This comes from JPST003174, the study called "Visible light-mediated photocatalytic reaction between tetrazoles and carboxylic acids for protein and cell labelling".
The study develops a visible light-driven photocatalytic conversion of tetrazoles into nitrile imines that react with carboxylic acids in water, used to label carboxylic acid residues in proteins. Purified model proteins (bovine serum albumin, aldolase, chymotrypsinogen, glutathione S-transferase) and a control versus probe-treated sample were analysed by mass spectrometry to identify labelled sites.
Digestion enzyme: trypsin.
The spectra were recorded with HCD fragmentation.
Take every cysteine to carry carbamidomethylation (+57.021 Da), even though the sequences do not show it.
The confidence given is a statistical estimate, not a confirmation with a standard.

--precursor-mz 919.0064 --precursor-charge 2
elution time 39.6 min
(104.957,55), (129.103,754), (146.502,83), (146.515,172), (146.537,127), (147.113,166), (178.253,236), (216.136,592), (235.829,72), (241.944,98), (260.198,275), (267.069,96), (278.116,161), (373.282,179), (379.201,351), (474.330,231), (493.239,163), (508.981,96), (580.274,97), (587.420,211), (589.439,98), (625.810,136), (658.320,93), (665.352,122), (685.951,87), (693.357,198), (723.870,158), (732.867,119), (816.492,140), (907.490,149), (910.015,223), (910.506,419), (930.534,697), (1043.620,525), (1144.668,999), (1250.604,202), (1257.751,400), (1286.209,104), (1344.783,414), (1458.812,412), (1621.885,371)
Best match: SKYNSLTINNDITLLK (99%)
Chemical formula: C81H137N21O27
Monoisotopic mass: 1835.9993 Da
Explained intensity: 85%
Bond coverage: 13 of 15
Neutral mass: 1835.998 Da
Termini: one end was not made by the enzyme
Stretches of unproven order: S1-K2, N10-D11
Fragment matches:
(104.957,55) [n/a], (129.103,754) [y1-18], (146.502,83) [n/a], (146.515,172) [n/a], (146.537,127) [n/a], (147.113,166) [y1], (178.253,236) [n/a], (216.136,592) [b2], (235.829,72) [n/a], (241.944,98) [n/a], (260.198,275) [y2], (267.069,96) [n/a], (278.116,161) [internal YN], (373.282,179) [y3], (379.201,351) [b3], (474.330,231) [y4], (493.239,163) [b4], (508.981,96) [n/a], (580.274,97) [b5], (587.420,211) [y5], (589.439,98) [n/a], (625.810,136) [b11^2], (658.320,93) [n/a], (665.352,122) [n/a], (685.951,87) [n/a], (693.357,198) [b6], (723.870,158) [b13-18^2], (732.867,119) [b13^2], (816.492,140) [y7], (907.490,149) [b8], (910.015,223) [parent-18^2], (910.506,419) [parent-17^2], (930.534,697) [y8], (1043.620,525) [y9], (1144.668,999) [y10], (1250.604,202) [b11], (1257.751,400) [y11], (1286.209,104) [n/a], (1344.783,414) [y12], (1458.812,412) [y13], (1621.885,371) [y14]